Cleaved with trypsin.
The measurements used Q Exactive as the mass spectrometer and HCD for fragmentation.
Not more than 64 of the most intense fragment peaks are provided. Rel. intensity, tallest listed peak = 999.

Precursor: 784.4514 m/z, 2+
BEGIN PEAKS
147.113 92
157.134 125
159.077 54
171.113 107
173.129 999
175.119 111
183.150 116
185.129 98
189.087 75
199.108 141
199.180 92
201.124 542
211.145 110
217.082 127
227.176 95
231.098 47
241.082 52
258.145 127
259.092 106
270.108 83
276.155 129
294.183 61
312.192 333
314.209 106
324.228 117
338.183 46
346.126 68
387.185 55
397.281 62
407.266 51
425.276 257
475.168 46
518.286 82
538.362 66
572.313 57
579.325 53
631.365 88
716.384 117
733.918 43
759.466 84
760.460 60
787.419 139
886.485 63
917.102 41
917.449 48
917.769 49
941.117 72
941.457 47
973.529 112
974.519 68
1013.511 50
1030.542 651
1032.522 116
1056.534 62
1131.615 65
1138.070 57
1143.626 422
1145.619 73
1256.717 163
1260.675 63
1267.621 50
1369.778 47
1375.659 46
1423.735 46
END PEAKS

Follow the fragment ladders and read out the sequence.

The 2+ precursor at m/z 784.4514 corresponds to a neutral mass of 1566.888 Da.

y-ion ladder, read starting at the C-terminus, from H2O plus a proton (19.018):
y1 175.119: +156.101 = R
y2 338.183: +163.064 = Y
y4 579.325: +241.142 = maybe L/I + Q; order not shown
y5 716.384: +137.059 = H
y6 787.419: +71.035 = A
y7 886.485: +99.066 = V
y8 973.529: +87.044 = S
y9 1030.542: +57.013 = G
y10 1143.626: +113.084 = L/I
y11 1256.717: +113.091 = L/I
Delta mass, final y ion to intact peptide (MH+): 311.18 = residues left unassigned

b series | from N-terminus | start H+ (1.007):
b2 199.108: +198.101 = maybe P + T; order not shown
b3 312.192: +113.084 = L/I
b4 425.276: +113.084 = L/I
b5 538.362: +113.086 = L/I

These singly charged ions give only part of the sequence: <198.101>LLLGSVAH<241.142>YR. L stands for leucine or isoleucine, which have the same mass.

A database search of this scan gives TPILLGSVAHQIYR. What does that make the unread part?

- TP: calculated 198.100, observed 198.101
- QI: calculated 241.143, observed 241.142
Whole peptide: calculated 1566.888 Da, measured 1566.888.

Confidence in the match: confident, 99%
Assignments:
y9 1030.542
y10 1143.626
b3 312.192
b4 425.276
y11 1256.717
b2 199.108
y6 787.419
internal LGS 258.145
internal PIL 324.228
y5 716.384
y8 973.529
y1 175.119
a2 171.113
b5 538.362
y7 886.485
a4 397.281
b3-18 294.183
y10^2 572.313
y4 579.325
b4-18 407.266
y9-17 1013.511
y12 1369.778
y2 338.183
y13^2 733.918